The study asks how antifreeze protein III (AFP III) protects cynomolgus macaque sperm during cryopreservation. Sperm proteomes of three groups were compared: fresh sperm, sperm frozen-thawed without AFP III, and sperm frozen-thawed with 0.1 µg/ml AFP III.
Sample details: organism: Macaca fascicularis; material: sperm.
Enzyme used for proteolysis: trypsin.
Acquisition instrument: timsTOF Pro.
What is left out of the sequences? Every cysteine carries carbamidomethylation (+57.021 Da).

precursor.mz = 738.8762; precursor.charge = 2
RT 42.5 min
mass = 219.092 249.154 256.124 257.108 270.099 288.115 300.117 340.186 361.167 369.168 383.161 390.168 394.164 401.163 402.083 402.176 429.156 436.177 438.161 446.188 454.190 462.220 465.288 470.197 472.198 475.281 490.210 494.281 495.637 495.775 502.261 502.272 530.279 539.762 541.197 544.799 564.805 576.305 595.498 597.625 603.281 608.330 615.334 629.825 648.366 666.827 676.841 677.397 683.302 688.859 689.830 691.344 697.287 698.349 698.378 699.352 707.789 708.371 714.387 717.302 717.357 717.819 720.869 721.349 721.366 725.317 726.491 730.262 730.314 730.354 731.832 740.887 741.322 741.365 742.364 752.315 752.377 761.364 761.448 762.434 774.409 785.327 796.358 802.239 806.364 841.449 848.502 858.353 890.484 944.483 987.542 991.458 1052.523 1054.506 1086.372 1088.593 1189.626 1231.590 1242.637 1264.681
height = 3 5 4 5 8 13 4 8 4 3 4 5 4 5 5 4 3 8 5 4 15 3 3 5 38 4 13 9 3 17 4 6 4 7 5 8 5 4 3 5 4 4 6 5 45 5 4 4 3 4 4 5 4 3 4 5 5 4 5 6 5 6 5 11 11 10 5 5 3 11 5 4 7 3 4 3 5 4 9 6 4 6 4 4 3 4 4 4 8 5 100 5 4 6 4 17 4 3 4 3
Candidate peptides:
- AESTTPELPSFAVK	very strong
PTMs: none; Elemental formula: C66H105N15O23; Precursor error: -8.7 ppm; Explained intensity: 41%; Bonds covered: 7 of 13; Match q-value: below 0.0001; Measured neutral mass: 1475.738 Da; Order not shown by the fragments: A1-S3, P9-A12, V13-K14
What each peak is:
- 648.366: y6
- 761.448: y7
- 890.484: y8
- 987.542: y9
- 494.281: y9++
- 1088.593: y10
- 544.799: y10++
- 1189.626: y11
- 288.115: b3
- 490.210: b5
- 1231.590: b12
- 629.825: y12-H2O++
- 472.198: b5-H2O
- 730.354: p-NH3++
- 340.186: internal-PEL
- 502.261: internal-PSFAV